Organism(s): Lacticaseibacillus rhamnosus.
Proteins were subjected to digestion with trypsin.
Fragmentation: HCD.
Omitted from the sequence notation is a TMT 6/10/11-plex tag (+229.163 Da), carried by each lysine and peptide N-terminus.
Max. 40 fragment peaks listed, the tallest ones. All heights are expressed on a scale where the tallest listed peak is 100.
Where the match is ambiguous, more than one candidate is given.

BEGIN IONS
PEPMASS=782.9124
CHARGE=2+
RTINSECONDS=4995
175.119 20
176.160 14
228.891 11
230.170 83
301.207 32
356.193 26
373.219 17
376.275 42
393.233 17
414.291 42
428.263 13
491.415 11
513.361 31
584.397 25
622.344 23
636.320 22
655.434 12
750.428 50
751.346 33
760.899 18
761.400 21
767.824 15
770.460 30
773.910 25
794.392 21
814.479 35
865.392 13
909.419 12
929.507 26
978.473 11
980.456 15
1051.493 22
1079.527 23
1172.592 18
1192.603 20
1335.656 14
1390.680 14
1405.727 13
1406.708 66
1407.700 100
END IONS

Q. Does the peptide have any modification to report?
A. The answer is no.

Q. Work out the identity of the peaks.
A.
175.119: y_1+ +R
373.219: y_3+ +PT
814.479: y_7+
929.507: y_8+ +D
1172.592: y_10+ +QD
393.233: b_1+ +Y
636.320: b_3+ +QD
751.346: b_4+ +D
865.392: b_5+ +N
978.473: b_6+ +L
1079.527: b_7+ +T
1192.603: b_8+ +L
356.193: y_3-NH3+
773.910: precursor-H2O++
230.170: intact tag

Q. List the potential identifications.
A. {"YQDDNLTLPTR": "99%"}

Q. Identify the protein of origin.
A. dUTP diphosphatase (BWR10_11205, A0A171J6N2), residues 12 to 22.